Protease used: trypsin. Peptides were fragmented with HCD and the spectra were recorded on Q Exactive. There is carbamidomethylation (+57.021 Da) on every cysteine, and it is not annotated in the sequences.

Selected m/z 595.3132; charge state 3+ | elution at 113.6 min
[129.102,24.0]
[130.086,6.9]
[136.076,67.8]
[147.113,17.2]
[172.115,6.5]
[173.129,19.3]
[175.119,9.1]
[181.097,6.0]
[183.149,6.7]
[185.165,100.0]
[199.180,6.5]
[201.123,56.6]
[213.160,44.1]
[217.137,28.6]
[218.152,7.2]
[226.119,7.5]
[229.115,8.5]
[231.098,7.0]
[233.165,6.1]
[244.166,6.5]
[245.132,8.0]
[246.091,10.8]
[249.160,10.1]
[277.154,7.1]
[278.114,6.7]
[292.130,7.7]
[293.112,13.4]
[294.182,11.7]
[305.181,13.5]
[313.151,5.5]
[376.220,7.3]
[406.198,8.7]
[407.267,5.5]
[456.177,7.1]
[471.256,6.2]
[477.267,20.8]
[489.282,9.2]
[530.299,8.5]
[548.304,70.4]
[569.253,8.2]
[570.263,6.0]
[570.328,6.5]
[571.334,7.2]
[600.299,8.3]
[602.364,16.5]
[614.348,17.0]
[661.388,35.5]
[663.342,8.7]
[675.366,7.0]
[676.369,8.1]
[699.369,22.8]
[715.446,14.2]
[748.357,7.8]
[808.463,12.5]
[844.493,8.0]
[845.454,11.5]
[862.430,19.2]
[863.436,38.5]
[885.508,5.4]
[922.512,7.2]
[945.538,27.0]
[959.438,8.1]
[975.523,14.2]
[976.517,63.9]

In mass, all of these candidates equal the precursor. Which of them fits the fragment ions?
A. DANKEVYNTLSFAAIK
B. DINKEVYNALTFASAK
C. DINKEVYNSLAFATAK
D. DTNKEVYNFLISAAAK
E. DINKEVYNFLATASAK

Result: E, DINKEVYNFLATASAK. How many b and y ions does each candidate match? 1 for A, 11 for B, 9 for C, 2 for D and 13 for E.

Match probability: 99%
Peaks accounted for: 129.102 -> y1-H2O, 130.086 -> y1-NH3, 136.076 -> Y immonium, 147.113 -> y1, 201.123 -> a2, 218.152 -> y2, 229.115 -> b2, 305.181 -> y3, 376.220 -> y4, 471.256 -> b4, 477.267 -> y5, 530.299 -> y6-H2O, 548.304 -> y6, 600.299 -> b5, 661.388 -> y7, 699.369 -> b6, 808.463 -> y8, 862.430 -> b7, 959.438 -> b8-NH3